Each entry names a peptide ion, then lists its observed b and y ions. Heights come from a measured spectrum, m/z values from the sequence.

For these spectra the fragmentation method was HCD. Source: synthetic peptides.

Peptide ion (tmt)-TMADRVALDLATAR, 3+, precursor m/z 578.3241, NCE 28
175.119	21	y1
402.715	21	b5²⁺
418.241	3	y4
531.325	41	y5
533.295	3	b3
543.325	52	y10²⁺
544.310	10	b8²⁺
601.824	100	b9²⁺
646.352	7	y6
648.322	21	b4
658.366	7	b10²⁺
693.884	10	b11²⁺
701.877	3	y13²⁺
744.408	10	b12²⁺
759.436	3	y7
779.927	10	b13²⁺
830.473	3	y8
929.541	7	y9

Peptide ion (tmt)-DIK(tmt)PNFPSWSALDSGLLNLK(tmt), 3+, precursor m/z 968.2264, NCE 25
345.197	20	b1
376.276	59	y1
408.273	21	b3²⁺
458.281	6	b2
489.360	31	y2
513.821	32	b5²⁺
587.355	100	b6²⁺
603.403	69	y3
635.882	16	b7²⁺
679.398	60	b8²⁺
716.487	53	y4
772.437	47	b9²⁺
773.446	3	y12²⁺
815.539	29	b3
815.953	78	b10²⁺
816.962	6	y13²⁺
829.571	18	y5
851.472	97	b11²⁺
865.488	8	y14²⁺
886.592	36	y6
908.014	49	b12²⁺
965.527	91	b13²⁺
973.624	51	y7

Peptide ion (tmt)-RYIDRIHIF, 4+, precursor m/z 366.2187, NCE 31
166.086	67	y1
193.639	14	b1²⁺
275.171	4	b2²⁺
279.170	4	y2
311.854	55	b5³⁺
331.713	3	b3²⁺
349.548	19	b6³⁺
389.226	54	b4²⁺
395.235	100	b7³⁺
432.929	3	b8³⁺
467.277	39	b5²⁺
523.819	50	b6²⁺
549.335	4	b2
592.349	41	b7²⁺
662.419	2	b3
777.446	20	b4
1046.631	3	b6

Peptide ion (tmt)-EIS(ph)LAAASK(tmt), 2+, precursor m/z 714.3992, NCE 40
359.213	100	b1
376.276	38	y1
463.308	38	y2
472.297	28	b2
534.345	28	y3
605.382	33	y4
676.419	27	y5
789.503	12	y6
823.416	2	b5

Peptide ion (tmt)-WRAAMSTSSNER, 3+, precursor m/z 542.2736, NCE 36
175.119	100	y1
286.679	27	b2²⁺
304.162	6	y2
322.198	6	b3²⁺
347.162	2	y6²⁺
357.716	11	b4²⁺
416.250	6	b1
418.204	6	y3
423.236	9	b5²⁺
466.752	11	b6²⁺
505.237	20	y4
517.276	18	b7²⁺
560.792	29	b8²⁺
592.269	42	y5
604.308	27	b9²⁺
661.330	38	b10²⁺
693.316	26	y6
714.425	2	b4
725.851	29	b11²⁺
780.348	38	y7
845.465	2	b5
911.389	9	y8
982.426	6	y9
1053.463	8	y10

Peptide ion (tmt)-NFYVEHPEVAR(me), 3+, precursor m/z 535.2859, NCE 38
189.135	28	y1
260.172	4	y2
293.171	20	y5²⁺
344.213	16	b1
359.240	22	y3
361.701	6	y6²⁺
488.283	22	y4
491.282	36	b2
510.261	4	b6²⁺
585.336	100	y5
654.345	52	b3
722.394	10	y6
753.413	31	b4
851.437	7	y7
882.456	41	b5
950.505	2	y8

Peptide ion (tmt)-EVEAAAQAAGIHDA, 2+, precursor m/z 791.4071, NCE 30
342.141	100	y3
359.213	14	b1
455.225	6	y4
458.281	14	b2
512.246	20	y5
583.283	16	y6
587.324	15	b3
654.321	11	y7
658.361	20	b4
689.370	46	b12²⁺
729.398	35	b5
746.883	77	b13²⁺
800.435	29	b6
928.494	27	b7
999.531	31	b8
1070.568	29	b9
1127.589	46	b10
1240.673	46	b11